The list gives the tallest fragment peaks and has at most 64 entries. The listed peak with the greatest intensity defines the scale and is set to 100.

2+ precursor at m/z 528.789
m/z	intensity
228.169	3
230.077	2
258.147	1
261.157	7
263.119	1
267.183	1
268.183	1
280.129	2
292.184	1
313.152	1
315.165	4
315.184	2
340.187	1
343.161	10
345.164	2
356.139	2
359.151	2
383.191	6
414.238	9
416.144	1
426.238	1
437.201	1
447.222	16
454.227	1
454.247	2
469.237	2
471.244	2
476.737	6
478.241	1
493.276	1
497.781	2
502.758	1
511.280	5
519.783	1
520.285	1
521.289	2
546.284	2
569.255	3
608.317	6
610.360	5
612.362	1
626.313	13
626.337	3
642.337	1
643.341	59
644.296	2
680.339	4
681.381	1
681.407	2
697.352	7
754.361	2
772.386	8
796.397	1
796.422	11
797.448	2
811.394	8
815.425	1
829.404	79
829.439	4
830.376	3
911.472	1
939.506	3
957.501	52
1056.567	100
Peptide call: VKGEPVADNK
Certainty: high
PTMs: none; Molecular formula: C45H77N13O16; Monoisotopic mass: 1055.5611 Da; Intensity explained: 82%; Bond coverage: 8 of 9; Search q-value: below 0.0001; Protein match: Sec translocon accessory complex subunit YajC (yajC, P0C120); Species: Brucella abortus; Measured neutral mass: 1055.563 Da; Order not fixed by the main ion series: N9-K10
Fragment annotation:
228.169	3	b_2
230.077	2	int. DN
258.147	1	n/a
261.157	7	y_2
263.119	1	n/a
267.183	1	b_3-H2O
268.183	1	n/a
280.129	2	n/a
292.184	1	n/a
313.152	1	n/a
315.165	4	int. KGE
315.184	2	n/a
340.187	1	n/a
343.161	10	n/a
345.164	2	n/a
356.139	2	n/a
359.151	2	y_3-NH3
383.191	6	int. GEPV
414.238	9	b_4
416.144	1	n/a
426.238	1	n/a
437.201	1	n/a
447.222	16	y_4
454.227	1	n/a
454.247	2	n/a
469.237	2	n/a
471.244	2	n/a
476.737	6	n/a
478.241	1	n/a
493.276	1	b_5-H2O
497.781	2	n/a
502.758	1	n/a
511.280	5	b_5
519.783	1	p-H2O++
520.285	1	p-NH3++
521.289	2	n/a
546.284	2	y_5
569.255	3	n/a
608.317	6	n/a
610.360	5	b_6
612.362	1	n/a
626.313	13	y_6-NH3
626.337	3	n/a
642.337	1	n/a
643.341	59	y_6
644.296	2	n/a
680.339	4	n/a
681.381	1	b_7
681.407	2	n/a
697.352	7	n/a
754.361	2	y_7-H2O
772.386	8	y_7
796.397	1	n/a
796.422	11	b_8
797.448	2	n/a
811.394	8	y_8-H2O
815.425	1	n/a
829.404	79	y_8
829.439	4	n/a
830.376	3	n/a
911.472	1	n/a
939.506	3	y_9-H2O
957.501	52	y_9
1056.567	100	p

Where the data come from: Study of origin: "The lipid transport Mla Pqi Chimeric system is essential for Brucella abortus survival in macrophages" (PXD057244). This sample is of Brucella abortus origin. Conditions of this sample: material: cell lysate; extract: Strep-tag affinity pull-down of MpcA (MagStrep XT beads). The protease used was trypsin. Acquisition instrument: timsTOF Pro.